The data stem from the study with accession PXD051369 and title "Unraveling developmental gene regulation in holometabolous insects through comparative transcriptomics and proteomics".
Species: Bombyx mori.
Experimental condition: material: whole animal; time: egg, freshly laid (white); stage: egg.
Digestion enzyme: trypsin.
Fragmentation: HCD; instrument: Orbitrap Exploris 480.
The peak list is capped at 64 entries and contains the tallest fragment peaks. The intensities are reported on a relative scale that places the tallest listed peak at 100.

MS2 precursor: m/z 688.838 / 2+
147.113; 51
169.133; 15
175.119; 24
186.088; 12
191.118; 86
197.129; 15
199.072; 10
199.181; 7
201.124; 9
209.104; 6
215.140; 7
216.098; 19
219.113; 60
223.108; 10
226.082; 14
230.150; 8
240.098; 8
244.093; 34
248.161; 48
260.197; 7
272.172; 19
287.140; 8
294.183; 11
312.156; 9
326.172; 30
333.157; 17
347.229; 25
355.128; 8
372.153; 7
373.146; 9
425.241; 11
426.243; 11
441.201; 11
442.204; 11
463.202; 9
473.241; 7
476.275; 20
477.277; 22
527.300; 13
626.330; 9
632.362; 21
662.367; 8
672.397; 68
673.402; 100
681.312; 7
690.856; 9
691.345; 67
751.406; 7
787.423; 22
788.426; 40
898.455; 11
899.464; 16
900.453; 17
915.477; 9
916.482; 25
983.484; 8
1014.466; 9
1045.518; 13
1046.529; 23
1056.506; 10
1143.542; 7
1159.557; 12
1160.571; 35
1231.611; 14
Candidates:
#1 FANEQDPVEVTK: 99%
PTMs: none
Elemental formula: C60H93N15O22
Calculated mass: 1375.6620 Da
Cleavages seen: 9 of 11
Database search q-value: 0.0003
Observed mass: 1375.661 Da
Identified fragments: y1 +K at 147.113 | y2 +T at 248.161 | y3 +V at 347.229 | y4 +E at 476.275 | y6 +PV at 672.397 | y7 +D at 787.423 | y8 +Q at 915.477 | b2 +FA at 219.113 | b3 +N at 333.157 | y2-H2O at 230.150 | y8-NH3 at 898.455 | a2 at 191.118 | int. DPV at 312.156 | int. PVE at 326.172 | int. NEQ at 372.153 | int. PVEV at 425.241 | int. DPVE at 441.201